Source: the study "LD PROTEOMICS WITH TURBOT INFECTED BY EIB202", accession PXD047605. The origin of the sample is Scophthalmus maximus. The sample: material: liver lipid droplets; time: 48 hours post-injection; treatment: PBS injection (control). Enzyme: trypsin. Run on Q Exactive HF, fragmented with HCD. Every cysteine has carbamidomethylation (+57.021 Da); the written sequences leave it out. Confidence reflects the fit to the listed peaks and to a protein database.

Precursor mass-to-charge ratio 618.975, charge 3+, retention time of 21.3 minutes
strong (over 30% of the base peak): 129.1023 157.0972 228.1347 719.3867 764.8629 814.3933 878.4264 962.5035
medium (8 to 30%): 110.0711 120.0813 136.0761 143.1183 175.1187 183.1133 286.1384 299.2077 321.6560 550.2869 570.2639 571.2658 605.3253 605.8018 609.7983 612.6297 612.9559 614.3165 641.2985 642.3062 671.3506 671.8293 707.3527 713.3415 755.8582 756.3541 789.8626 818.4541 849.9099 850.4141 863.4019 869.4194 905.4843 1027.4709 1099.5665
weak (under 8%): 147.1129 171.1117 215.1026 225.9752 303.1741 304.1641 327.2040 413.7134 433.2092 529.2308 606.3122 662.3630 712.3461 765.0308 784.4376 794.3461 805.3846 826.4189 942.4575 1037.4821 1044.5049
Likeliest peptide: VGAVDADQHGSVGGPYGIR
Confidence: 99%
Modifications: none
Molecular formula: C79H123N25O27
Monoisotopic mass: 1853.9020 Da
Bond coverage: 16 of 18
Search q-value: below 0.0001
Order not shown by the fragments: P15-Y16, G17-I18
Labelled peaks:
878.43  y18++
764.86  y15++
157.10  b2
228.13  b3
962.50  y10
129.10  a2
814.39  y16++
719.39  y7
850.41  y17++ isotope
707.35  y14++
849.91  y17++
1099.57  y11
110.07  imm. H
550.29  y11++
143.12  internal AV-CO
175.12  y1
905.48  y9
299.21  a4
671.83  y13++
136.08  imm. Y
614.32  y12++
286.14  internal AVD
869.42  y18-H2O++
756.35  b8
755.86  b16++
818.45  y8
605.80  y12-NH3++
171.11  internal AV
662.36  y6
327.20  b4
215.10  internal VD
805.38  y16-H2O++
303.17  y5++